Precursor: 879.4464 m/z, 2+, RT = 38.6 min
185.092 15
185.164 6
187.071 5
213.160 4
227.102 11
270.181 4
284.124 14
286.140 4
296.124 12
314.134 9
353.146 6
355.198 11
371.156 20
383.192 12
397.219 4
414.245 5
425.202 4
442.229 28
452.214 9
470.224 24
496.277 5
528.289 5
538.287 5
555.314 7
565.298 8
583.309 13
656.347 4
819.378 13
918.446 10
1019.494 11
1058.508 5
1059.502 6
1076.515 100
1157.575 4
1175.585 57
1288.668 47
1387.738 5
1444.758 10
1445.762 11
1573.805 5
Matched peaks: y4 at 414.245, y6 at 528.289, y7 at 656.347, y8 at 819.378, y9 at 918.446, y10 at 1019.494, y11 at 1076.515, y12 at 1175.585, y13 at 1288.668, y14 at 1387.738, y15 at 1444.758, y16 at 1573.805, b2 at 185.092, b3 at 314.134, b4 at 371.156, b5 at 470.224, b6 at 583.309, y4-17 at 397.219, y11-18 at 1058.508, y12-18 at 1157.575, b3-18 at 296.124, b4-18 at 353.146, b5-18 at 452.214, b6-18 at 565.298, a3 at 286.140, a5 at 442.229, a6 at 555.314, int. VL-28 at 185.164, int. EG at 187.071, int. VL at 213.160, int. PE at 227.102, int. GVL at 270.181, int. PEG at 284.124, int. PEGV at 383.192, int. PEGVL at 496.277, y15 iso1 at 1445.762
Top candidate: SPEGVLVGTVM(+31.99)QGGPAAR (good, 90%)
Calculated monoisotopic mass: 1756.8778 Da | Error: +0.3 ppm | Intensity explained: 95% | Protein's organism: Chlorobaculum tepidum | Neutral mass: 1756.878 Da | Stretches of unproven order: S1-P2, P15-R18

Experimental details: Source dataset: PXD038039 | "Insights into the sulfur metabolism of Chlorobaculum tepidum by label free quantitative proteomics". Source species: Chlorobaculum tepidum TLS. Recorded for this sample: material: extracellular sulfur globules; time: 40 hours post incubation. Protease used: trypsin. The fragments were produced by HCD.